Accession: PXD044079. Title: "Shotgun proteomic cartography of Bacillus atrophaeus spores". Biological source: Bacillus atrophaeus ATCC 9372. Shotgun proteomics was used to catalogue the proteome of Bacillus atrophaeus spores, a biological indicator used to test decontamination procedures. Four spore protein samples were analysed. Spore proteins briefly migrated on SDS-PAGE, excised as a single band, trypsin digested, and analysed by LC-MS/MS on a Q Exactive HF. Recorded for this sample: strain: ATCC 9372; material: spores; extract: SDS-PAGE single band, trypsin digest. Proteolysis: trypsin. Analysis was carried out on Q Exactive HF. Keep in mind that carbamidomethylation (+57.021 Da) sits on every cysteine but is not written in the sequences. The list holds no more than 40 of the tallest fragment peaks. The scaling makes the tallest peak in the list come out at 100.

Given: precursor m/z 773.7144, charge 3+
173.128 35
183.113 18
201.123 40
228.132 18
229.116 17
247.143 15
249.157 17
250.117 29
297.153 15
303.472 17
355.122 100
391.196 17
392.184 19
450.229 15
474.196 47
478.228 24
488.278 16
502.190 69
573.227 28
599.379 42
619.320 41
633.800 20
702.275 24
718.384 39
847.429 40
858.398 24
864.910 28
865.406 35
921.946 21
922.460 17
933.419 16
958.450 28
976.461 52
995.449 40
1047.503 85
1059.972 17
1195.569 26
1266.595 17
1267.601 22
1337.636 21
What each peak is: 173.128 -> a2; 183.113 -> b2-H2O; 201.123 -> b2; 297.153 -> b3-H2O; 391.196 -> int. NYI; 450.229 -> a4; 478.228 -> b4; 633.800 -> y11++; 858.398 -> y7; 864.910 -> y15++; 865.406 -> y15++ isotope; 995.449 -> y8; 1195.569 -> y10; 1266.595 -> y11; 1267.601 -> y11 isotope; 1337.636 -> y12
Match: VTNYIYDLAASLHSFYNAEK - probable
Mods: none; Precursor error: -0.2 ppm; Explained intensity: 33%; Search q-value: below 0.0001; Taxon: Bacillus atrophaeus; Observed mass: 2318.121 Da; Order not fixed by the main ion series: V1-T2, N3-Y4, Y6-L8, S11-L12, S14-K20